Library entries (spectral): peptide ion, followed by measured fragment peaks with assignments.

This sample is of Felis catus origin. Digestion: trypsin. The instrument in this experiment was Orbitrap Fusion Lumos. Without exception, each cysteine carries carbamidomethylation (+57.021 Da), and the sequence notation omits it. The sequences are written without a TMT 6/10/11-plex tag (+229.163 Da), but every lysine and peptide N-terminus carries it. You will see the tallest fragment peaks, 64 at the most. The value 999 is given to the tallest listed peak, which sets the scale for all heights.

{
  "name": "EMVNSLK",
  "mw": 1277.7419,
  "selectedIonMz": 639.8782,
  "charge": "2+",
  "moz": [110.071, 136.075, 175.118, 175.155, 230.169, 248.180, 272.171, 315.259, 331.218, 343.254, 359.212, 363.193, 376.275, 377.189, 388.274, 433.296, 450.706, 463.207, 487.271, 489.357, 490.251, 492.249, 505.317, 508.259, 527.375, 570.416, 572.840, 576.394, 586.332, 589.322, 604.387, 605.334, 607.878, 616.312, 626.441, 630.875, 631.365, 637.298, 643.431, 675.284, 690.433, 703.363, 732.445, 753.369, 789.499, 790.392, 823.411, 827.187, 875.986, 882.027, 895.944, 903.481, 910.482, 920.533, 921.488, 936.502, 1048.623, 1049.588, 1058.620, 1120.615, 1121.615, 1122.614, 1124.626, 1125.608],
  "intensity": [304, 103, 132, 85, 999, 95, 102, 91, 112, 143, 272, 140, 394, 354, 64, 106, 130, 65, 65, 96, 139, 84, 176, 155, 73, 68, 79, 95, 119, 90, 72, 84, 929, 177, 102, 99, 201, 72, 95, 77, 118, 115, 93, 105, 88, 122, 63, 63, 70, 100, 73, 89, 68, 107, 72, 131, 106, 162, 73, 244, 570, 594, 407, 129],
  "annotation": ["", "", "", "", "tag ion", "", "", "", "a1", "", "b1", "", "y1", "", "", "", "", "", "", "y2", "b2", "", "", "", "", "", "", "y3", "", "b3", "", "", "", "", "", "prec-H2O++", "prec-NH3++", "", "", "", "y4", "b4", "", "", "y5", "b5", "", "", "", "", "", "b6", "", "y6", "", "", "", "", "", "", "", "", "", ""]
}
Confidence: confident

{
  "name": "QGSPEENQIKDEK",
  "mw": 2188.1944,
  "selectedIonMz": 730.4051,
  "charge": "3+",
  "moz": [173.149, 176.159, 178.237, 230.170, 289.206, 317.202, 330.234, 358.228, 376.275, 400.238, 415.250, 459.311, 474.285, 489.305, 502.281, 505.317, 528.859, 620.344, 629.416, 644.369, 657.375, 663.340, 666.381, 689.377, 689.898, 690.868, 693.414, 698.380, 703.344, 724.402, 724.728, 728.376, 767.343, 785.431, 842.949, 844.464, 857.417, 873.450, 887.978, 902.466, 907.473, 916.486, 937.446, 971.453, 977.600, 980.522, 993.530, 1007.525, 1008.028, 1015.564, 1016.039, 1017.040, 1017.543, 1090.676, 1099.516, 1173.620, 1174.621, 1176.635, 1177.641, 1237.622, 1238.624, 1240.631, 1241.631, 1872.929],
  "intensity": [14, 13, 41, 149, 23, 25, 21, 38, 48, 12, 18, 15, 14, 11, 48, 64, 11, 24, 51, 11, 12, 12, 648, 37, 11, 22, 36, 999, 59, 23, 60, 23, 33, 16, 58, 71, 28, 19, 14, 10, 24, 66, 10, 12, 29, 34, 10, 11, 32, 11, 84, 126, 176, 13, 14, 15, 20, 19, 25, 12, 24, 15, 20, 10],
  "annotation": ["", "", "", "tag ion", "", "", "a1", "b1", "y1", "", "b2", "", "a3", "y4++", "b3", "y2", "", "y3", "", "", "", "", "", "", "", "", "", "", "", "prec-H2O+++", "prec-NH3+++", "b5", "", "b10++", "b11++", "y10++", "b6", "", "y11++", "", "b12++", "y12++", "", "b7", "y4", "", "", "", "", "", "", "", "", "y5", "b8", "", "", "", "", "", "", "", "", ""]
}
Confidence: confident

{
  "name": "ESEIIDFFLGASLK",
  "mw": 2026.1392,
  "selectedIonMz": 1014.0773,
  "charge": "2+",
  "moz": [109.386, 109.407, 115.899, 117.489, 120.080, 121.023, 136.588, 149.072, 176.159, 182.526, 188.159, 204.086, 206.692, 230.169, 235.279, 240.742, 280.836, 331.217, 349.457, 359.212, 376.275, 446.242, 489.357, 547.291, 552.841, 557.274, 575.285, 576.390, 582.048, 647.423, 660.376, 688.369, 704.447, 801.455, 817.532, 823.395, 916.480, 964.600, 1005.567, 1035.564, 1063.544, 1111.664, 1112.670, 1211.617, 1226.700, 1227.694, 1324.686, 1340.783, 1453.879, 1874.020],
  "intensity": [47, 43, 56, 56, 183, 55, 61, 69, 70, 69, 96, 135, 83, 915, 74, 70, 77, 173, 80, 358, 775, 98, 265, 201, 81, 100, 941, 293, 77, 121, 125, 620, 455, 214, 263, 104, 999, 236, 224, 106, 270, 311, 360, 240, 134, 269, 118, 264, 123, 111],
  "annotation": ["", "", "", "", "imm F", "", "", "", "", "", "", "", "", "tag ion", "", "", "", "a1", "", "b1", "y1", "b2", "y2", "a3", "", "b3-H2O", "b3", "y3", "", "y4", "a4", "b4", "y5", "b5", "y6", "", "b6", "y7", "prec-NH3++", "", "b7", "y8", "y8 M+1", "", "y9", "", "", "", "", ""]
}
Confidence: confident

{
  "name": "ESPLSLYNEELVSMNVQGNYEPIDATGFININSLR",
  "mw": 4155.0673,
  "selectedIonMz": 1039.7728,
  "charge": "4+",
  "moz": [120.080, 136.075, 146.704, 174.843, 175.119, 183.148, 197.727, 203.809, 214.117, 228.133, 244.092, 259.092, 278.113, 283.103, 312.758, 326.170, 333.122, 363.204, 365.377, 373.134, 375.234, 376.276, 377.222, 397.207, 404.194, 407.155, 419.746, 428.751, 432.191, 436.405, 446.166, 446.243, 489.277, 491.179, 510.284, 631.825, 656.380, 688.334, 696.349, 714.284, 716.403, 725.401, 743.412, 810.489, 828.500, 829.488, 835.261, 838.488, 855.491, 856.495, 856.580, 959.964, 976.553, 1019.558, 1033.577, 1133.601, 1134.620, 1205.664, 1262.642, 1320.684, 1391.682, 1504.764, 1530.821, 1710.787],
  "intensity": [54, 391, 53, 56, 121, 209, 54, 57, 63, 114, 219, 81, 200, 97, 52, 234, 131, 71, 61, 162, 77, 56, 56, 81, 66, 84, 110, 82, 118, 55, 87, 249, 167, 64, 135, 639, 322, 87, 76, 81, 398, 272, 425, 74, 83, 355, 62, 206, 65, 999, 98, 60, 224, 619, 632, 202, 399, 289, 116, 350, 235, 102, 420, 74],
  "annotation": ["imm F", "imm Y", "", "", "y1", "", "", "", "internal-NV", "internal-VQ", "internal-NE", "internal-EE", "internal-YN", "", "", "internal-PID", "internal-SMN", "", "", "internal-NEE", "y3", "", "", "internal-PIDA", "", "internal-YNE", "", "", "internal-VSMN", "", "", "b2", "y4", "", "", "", "b4", "", "", "", "y6", "b5-H2O", "b5", "", "a6", "y7", "", "b6-H2O", "", "b6", "", "", "y8", "b7", "y9", "b8", "y10", "y11", "b9", "y12", "b10", "b11", "y14", ""]
}
Confidence: confident